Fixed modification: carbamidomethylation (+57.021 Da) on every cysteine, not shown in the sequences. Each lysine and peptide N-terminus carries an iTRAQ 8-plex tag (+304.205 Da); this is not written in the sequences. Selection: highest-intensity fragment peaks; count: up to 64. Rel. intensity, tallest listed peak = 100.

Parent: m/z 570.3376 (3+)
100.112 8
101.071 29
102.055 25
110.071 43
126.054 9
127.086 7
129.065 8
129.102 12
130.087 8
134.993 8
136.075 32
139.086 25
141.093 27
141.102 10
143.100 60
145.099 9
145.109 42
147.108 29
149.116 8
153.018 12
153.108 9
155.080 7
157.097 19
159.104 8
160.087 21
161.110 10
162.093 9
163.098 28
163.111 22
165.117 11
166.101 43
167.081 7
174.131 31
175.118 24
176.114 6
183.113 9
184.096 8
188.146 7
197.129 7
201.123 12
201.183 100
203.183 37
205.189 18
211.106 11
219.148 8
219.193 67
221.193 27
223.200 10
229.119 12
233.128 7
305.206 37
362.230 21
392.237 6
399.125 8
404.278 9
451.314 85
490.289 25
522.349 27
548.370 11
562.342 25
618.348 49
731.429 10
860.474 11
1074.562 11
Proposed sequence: GQQIEVDLAK
How sure: 0.99
Molecular formula: C61[13C]14H129N19[15N]2O23
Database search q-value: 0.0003
Observed mass: 1707.991 Da
Peak labels: y1 = 451.314, y2 = 522.349, b1 = 362.230, b2 = 490.289, b3 = 618.348, b4 = 731.429, b5 = 860.474, b7 = 1074.562, imm(Q) = 101.071, imm(E) = 102.055

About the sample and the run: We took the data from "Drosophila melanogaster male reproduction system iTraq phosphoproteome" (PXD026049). Sample species: Drosophila melanogaster. Experimental condition: material: male reproductive system (testis, accessory gland, ejaculatory duct, ejaculatory bulb); extract: TiO2 phosphopeptide enrichment; mixed conditions: Wolbachia wMel-infected and uninfected males, 3 replicates each. Digestion: trypsin. MS2 spectra: HCD, acquired on Q Exactive HF.